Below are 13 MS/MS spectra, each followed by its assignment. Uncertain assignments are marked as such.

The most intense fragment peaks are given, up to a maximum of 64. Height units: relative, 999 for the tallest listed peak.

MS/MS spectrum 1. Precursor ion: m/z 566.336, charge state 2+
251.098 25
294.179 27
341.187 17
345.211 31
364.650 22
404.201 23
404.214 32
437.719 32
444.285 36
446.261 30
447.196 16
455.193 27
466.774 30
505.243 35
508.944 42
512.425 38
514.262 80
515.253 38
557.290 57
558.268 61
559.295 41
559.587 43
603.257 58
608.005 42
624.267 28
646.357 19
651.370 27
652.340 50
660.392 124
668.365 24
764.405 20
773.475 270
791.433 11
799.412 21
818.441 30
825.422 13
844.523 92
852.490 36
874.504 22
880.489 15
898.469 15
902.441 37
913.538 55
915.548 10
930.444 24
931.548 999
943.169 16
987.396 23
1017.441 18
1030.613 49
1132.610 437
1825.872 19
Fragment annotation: y3 345.211, y4 446.261, y5 660.392, y6 773.475, y8-H2O 913.538, y8 931.548, y9 1030.613
Call: TVSALK[+86.0368]TTPK
Reliability: 90%
Theoretical neutral mass: 1130.6547 Da | Intensity explained: 46% | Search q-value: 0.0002 | Protein's organism: Mus musculus

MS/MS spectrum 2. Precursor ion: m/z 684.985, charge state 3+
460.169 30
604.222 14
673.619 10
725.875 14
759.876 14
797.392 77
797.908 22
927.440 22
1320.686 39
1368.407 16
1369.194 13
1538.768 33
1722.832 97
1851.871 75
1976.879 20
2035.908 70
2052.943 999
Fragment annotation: b4 460.169, b6 604.222, y12-H2O²⁺ 759.876, y13²⁺ 797.392, y10 1320.686, y14 1722.832, y15 1851.871, prec 2052.943
Call: SNEEGSEEKGPEVK[+86.0368]EYR
Reliability: 25%
Other candidates: SNEEGSEEK[+86.0368]GPEVKEYR, probability 15%
The peaks do not settle the modification site.

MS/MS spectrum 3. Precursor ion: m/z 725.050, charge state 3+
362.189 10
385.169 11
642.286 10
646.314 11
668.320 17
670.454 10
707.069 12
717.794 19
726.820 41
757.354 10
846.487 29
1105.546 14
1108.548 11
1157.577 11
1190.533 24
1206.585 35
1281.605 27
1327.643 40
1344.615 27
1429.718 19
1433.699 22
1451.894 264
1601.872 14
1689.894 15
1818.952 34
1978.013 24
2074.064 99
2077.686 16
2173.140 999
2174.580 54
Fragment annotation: y6 846.487, b15 1327.643, y16 1689.894, y17 1818.952, y20 2074.064
Call: VPSAESGGGLQSSAVKEDLK[+86.0368]K
Reliability: 20%
Other candidates: VPSAESGGGLQSSAVK[+86.0368]EDLKK, probability 15%
The peaks do not settle the modification site.

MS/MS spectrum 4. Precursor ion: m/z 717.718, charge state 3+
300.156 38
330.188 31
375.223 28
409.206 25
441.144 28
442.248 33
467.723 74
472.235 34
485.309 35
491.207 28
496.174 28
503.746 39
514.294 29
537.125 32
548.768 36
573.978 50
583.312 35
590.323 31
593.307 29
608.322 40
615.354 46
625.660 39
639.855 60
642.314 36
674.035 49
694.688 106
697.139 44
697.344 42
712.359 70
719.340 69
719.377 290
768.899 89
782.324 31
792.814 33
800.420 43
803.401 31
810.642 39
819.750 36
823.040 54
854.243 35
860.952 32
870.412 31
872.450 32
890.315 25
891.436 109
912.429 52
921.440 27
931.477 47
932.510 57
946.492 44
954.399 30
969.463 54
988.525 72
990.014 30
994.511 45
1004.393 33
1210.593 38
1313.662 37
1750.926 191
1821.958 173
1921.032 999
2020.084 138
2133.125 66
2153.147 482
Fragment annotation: b3 330.188, y3 375.223, y10²⁺ 583.312, b5 615.354, y11²⁺ 639.855, y17³⁺ 674.035, y13²⁺ 768.899, y8-NH3 932.510, b16²⁺ 946.492, b17-NH3²⁺ 994.511, y14 1750.926, y15 1821.958, y16 1921.032, y17 2020.084
Call: MVVAK[+86.0368]EELDTLLNHPDIK
Reliability: 90%
Theoretical neutral mass: 2150.1293 Da | Intensity explained: 41% | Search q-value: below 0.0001 | Protein's organism: Mus musculus

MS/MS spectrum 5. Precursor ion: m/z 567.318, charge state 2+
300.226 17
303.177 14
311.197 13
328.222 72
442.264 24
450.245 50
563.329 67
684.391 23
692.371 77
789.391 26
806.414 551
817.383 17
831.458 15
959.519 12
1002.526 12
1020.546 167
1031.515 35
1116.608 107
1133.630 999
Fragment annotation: a2 300.226, y2 303.177, b2-NH3 311.197, b2 328.222, b3 442.264, y3 450.245, y4 563.329, b5 684.391, y5 692.371, y6-NH3 789.391, y6 806.414, b6 831.458, b7 959.519, y7-H2O 1002.526, y7 1020.546, prec 1133.630
Call: LK[+86.0368]NELFQR
Reliability: 90%
Theoretical neutral mass: 1132.6241 Da | Intensity explained: 93% | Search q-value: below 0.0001 | Protein's organism: Mus musculus

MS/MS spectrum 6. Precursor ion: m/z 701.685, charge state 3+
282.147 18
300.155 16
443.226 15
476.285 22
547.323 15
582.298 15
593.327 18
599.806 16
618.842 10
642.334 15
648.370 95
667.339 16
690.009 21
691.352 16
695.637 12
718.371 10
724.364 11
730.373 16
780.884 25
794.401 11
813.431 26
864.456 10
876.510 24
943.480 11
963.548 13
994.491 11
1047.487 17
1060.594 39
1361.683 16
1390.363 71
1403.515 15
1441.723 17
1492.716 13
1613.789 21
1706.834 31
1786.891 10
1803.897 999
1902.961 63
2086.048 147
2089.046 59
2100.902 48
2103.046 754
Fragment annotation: b3-H2O 282.147, b3 300.155, b5-H2O 593.327, y10²⁺ 599.806, y5 642.334, b6-H2O 724.364, y15-NH3²⁺ 943.480, y11 1361.683, y12 1492.716, y13 1706.834, y14-NH3 1786.891, y14 1803.897, y15 1902.961, prec 2103.046
Call: EAVPK[+86.0368]MYKEEGLNAFYK
Reliability: 40%

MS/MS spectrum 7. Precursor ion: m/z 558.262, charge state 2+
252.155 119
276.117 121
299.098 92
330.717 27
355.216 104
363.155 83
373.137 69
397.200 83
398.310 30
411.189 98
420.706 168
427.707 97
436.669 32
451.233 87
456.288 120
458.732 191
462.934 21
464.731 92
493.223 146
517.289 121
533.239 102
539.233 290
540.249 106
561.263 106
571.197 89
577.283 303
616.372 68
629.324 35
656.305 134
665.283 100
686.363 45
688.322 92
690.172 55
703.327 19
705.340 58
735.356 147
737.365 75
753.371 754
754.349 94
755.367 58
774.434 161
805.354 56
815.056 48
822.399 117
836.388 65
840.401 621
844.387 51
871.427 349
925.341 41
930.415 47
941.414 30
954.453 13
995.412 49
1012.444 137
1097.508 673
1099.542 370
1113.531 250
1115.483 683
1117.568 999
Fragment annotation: y2 276.117, y3 363.155, b6²⁺ 420.706, b4 539.233, y4 577.283, y5-NH3 688.322, y5 705.340, b5-H2O 735.356, b5 753.371, b6-H2O 822.399, b6 840.401
Call: HC[+57.0215]IQK[+86.0368]SQE
Reliability: 90%
Theoretical neutral mass: 1114.5077 Da | Intensity explained: 29% | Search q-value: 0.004 | Protein's organism: Mus musculus

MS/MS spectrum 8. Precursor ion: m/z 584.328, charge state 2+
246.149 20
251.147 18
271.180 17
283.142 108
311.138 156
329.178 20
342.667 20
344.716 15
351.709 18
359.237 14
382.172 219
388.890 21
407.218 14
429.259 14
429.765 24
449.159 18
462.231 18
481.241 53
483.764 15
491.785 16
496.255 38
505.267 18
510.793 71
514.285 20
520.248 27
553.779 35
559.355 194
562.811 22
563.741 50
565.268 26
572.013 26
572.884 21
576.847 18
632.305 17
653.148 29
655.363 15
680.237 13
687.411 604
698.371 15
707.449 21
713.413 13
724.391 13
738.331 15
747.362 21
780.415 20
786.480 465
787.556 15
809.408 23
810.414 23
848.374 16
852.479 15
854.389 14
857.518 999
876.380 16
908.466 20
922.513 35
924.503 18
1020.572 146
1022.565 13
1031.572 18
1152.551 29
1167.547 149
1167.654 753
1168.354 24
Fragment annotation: a2 283.142, b2 311.138, internal QK[+72.0211] 329.178, y3 359.237, b3 382.172, y7²⁺ 429.259, internal YAVQ 462.231, b4 481.241, y8²⁺ 510.793, y4 559.355, y5 687.411, y6 786.480, b6 809.408, b6 13C 810.414, y7 857.518, b7 922.513, y8 1020.572
Call: FYAVQK[+72.0211]LAR
Reliability: 90%
Theoretical neutral mass: 1166.6448 Da | Intensity explained: 64% | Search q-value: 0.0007 | Protein's organism: Mus musculus

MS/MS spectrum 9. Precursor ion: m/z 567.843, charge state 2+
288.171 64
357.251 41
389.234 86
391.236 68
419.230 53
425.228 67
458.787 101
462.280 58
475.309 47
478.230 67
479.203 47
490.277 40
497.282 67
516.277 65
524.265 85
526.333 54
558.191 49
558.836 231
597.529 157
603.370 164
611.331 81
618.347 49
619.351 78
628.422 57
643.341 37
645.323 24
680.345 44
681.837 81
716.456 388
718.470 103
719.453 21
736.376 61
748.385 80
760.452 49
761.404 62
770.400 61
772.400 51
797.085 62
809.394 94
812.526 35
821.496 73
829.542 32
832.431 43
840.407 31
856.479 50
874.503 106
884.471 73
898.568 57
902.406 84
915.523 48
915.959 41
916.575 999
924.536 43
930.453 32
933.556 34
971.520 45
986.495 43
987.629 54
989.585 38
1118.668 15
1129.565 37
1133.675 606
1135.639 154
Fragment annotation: y3 389.234, a4 391.236, b4 419.230, y7²⁺ 458.787, prec-H2O²⁺ 558.836, y4 603.370, y5 716.456, y6-NH3 812.526, y6 829.542, y7-H2O 898.568, y7 916.575
Call: FASIIK[+86.0368]ELK
Reliability: 80%
Other candidates: FASIIKELK[+86.0368], probability 5%
The peaks do not settle the modification site.
Protein's organism: Mus musculus

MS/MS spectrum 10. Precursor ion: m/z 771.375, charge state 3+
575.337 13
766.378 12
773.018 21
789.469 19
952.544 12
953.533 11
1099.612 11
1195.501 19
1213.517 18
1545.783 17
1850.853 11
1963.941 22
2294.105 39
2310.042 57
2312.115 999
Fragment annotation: y5 575.337, y6 789.469, y7 952.544, y8 1099.612, b12-H2O 1195.501, b12 1213.517, b16 1850.853, b17 1963.941, prec 2312.115
Call: PAEPHFTSDGSSFYK[+86.0368]IISDK
Reliability: 40%

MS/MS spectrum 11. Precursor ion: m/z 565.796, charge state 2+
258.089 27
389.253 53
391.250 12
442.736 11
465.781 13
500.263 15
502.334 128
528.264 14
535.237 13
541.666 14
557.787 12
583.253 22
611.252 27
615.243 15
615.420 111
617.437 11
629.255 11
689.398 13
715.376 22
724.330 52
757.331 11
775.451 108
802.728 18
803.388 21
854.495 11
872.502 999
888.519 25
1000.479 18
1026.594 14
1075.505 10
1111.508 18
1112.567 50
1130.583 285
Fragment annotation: internal PC[+57.0215] 258.089, y2 389.253, y3 502.334, b5-H2O 611.252, y4 615.420, b5 629.255, b6-H2O 724.330, y5 775.451, y6 872.502, prec 1130.583
Call: EEPC[+57.0215]LLK[+86.0368]R
Reliability: 90%
Theoretical neutral mass: 1129.5801 Da | Intensity explained: 82% | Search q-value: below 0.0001

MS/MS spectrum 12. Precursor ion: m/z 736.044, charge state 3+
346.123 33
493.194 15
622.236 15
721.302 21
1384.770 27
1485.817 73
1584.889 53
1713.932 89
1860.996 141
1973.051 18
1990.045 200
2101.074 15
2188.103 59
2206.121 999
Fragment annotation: b3 346.123, b4 493.194, b5 622.236, b6 721.302, y12 1384.770, y13 1485.817, y14 1584.889, y15 1713.932, y16 1860.996, y17 1990.045, y18-H2O 2101.074, prec 2206.121
Call: SEEFEVTK[+86.0368]TAVSHRPGAFK
Reliability: 30%

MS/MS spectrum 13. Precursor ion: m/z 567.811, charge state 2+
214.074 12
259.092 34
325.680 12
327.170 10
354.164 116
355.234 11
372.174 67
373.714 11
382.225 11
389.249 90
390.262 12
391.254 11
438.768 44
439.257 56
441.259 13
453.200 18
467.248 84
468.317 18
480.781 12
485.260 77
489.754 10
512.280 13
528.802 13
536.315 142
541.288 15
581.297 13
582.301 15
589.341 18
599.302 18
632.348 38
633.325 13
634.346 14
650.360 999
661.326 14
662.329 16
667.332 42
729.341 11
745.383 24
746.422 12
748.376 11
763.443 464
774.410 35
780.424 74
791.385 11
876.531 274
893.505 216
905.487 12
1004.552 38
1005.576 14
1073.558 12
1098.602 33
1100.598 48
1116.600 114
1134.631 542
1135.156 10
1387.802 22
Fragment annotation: b2 259.092, y4²⁺ 325.680, b3-H2O 354.164, b3 372.174, y5-NH3²⁺ 373.714, y5²⁺ 382.225, y2 389.249, y6²⁺ 438.768, b4-H2O 467.248, b4 485.260, y3 536.315, b5-H2O 581.297, b5 599.302, y4-H2O 632.348, y4-NH3 633.325, y4 650.360, b6-NH3 729.341, y5-NH3 746.422, y5 763.443, y6 876.531, y7 1005.576
Call: EELINFK[+86.0368]R
Reliability: 85%
Theoretical neutral mass: 1133.6081 Da | Intensity explained: 62% | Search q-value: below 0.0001 | Protein's organism: Mus musculus

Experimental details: Sample from Mus musculus. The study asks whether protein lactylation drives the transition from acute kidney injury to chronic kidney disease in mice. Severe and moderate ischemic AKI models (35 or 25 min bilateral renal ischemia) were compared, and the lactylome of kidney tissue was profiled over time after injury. The digest was prepared with trypsin. Recorded on timsTOF Pro. Charge deconvolution was applied to those fragments whose charge was readable.